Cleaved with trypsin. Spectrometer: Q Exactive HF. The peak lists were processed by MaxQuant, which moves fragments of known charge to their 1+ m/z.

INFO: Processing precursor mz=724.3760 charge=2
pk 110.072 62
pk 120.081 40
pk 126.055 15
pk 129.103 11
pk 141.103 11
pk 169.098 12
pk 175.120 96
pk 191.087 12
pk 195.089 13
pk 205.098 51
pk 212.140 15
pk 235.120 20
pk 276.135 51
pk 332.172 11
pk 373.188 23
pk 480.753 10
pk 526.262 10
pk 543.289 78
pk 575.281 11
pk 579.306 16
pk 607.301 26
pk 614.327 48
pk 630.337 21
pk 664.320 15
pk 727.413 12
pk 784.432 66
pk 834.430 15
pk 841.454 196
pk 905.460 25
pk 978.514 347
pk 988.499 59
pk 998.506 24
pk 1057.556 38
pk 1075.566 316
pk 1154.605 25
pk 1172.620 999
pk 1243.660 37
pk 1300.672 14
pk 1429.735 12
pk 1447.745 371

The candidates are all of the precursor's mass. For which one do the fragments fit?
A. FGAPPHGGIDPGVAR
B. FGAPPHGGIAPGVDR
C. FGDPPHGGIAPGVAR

Answer: B
How many b and y ions match? 16 for A, 18 for B and 4 for C.

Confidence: 99%
Fragment matches: 1172.62 -> y12 | 1447.75 -> p | 978.51 -> y10 | 1075.57 -> y11 | 841.45 -> y9 | 175.12 -> y1 | 543.29 -> y5 | 784.43 -> y8 | 110.07 -> imm(H) | 205.10 -> b2 | 276.14 -> b3 | 614.33 -> y6 | 120.08 -> imm(F) | 1057.56 -> y11-H2O | 1243.66 -> y13 | 607.30 -> b6 | 1154.61 -> y12-H2O | 905.46 -> b10 | 373.19 -> b4 | 235.12 -> PH internal | 579.31 -> a6 | 834.43 -> b9 | 664.32 -> b7 | 1300.67 -> y14 | 195.09 -> HG internal | 727.41 -> y7 | 169.10 -> AP internal | 332.17 -> PPH internal | 141.10 -> AP-CO internal | 480.75 -> y10-H2O^2 | 526.26 -> y5-NH3